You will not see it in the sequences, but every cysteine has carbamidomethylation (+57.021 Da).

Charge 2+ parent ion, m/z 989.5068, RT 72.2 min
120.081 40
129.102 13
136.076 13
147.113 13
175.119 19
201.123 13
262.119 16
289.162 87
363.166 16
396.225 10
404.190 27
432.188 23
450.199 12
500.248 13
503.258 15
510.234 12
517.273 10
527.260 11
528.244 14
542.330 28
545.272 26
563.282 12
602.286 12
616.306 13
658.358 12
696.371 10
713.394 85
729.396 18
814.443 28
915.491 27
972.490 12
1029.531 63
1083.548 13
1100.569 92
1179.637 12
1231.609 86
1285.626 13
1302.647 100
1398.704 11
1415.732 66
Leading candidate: GGFTSILAMANTTPIVDNR
Probability: 99%
Runners-up: none found
PTMs: none
Share of listed intensity explained: 85%
Backbone bonds with an ion: 15 of 18
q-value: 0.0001
Source protein: Dihydroorotase (pyrC, A0A857DKP7)
Location: 95-113
Precursor neutral mass: 1976.999 Da
Peak assignments: {"imm F": 120.081, "y1": 175.119, "int SI": 201.123, "b3": 262.119, "y2": 289.162, "b4": 363.166, "y3": 404.190, "b5-H2O": 432.188, "b5": 450.199, "y4": 503.258, "b6-H2O": 545.272, "b6": 563.282, "y11++": 616.306, "b7-H2O": 658.358, "y6-NH3": 696.371, "y6": 713.394, "b8-H2O": 729.396, "y7": 814.443, "y8": 915.491, "y9": 1029.531, "y10-NH3": 1083.548, "y10": 1100.569, "y11": 1231.609, "y12-NH3": 1285.626, "y12": 1302.647, "y13-NH3": 1398.704, "y13": 1415.732}

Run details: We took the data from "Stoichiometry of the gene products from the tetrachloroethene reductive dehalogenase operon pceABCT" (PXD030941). Taxon: Dehalobacter restrictus. The sample was digested using trypsin. Spectra were recorded on Orbitrap Exploris 480 using HCD fragmentation.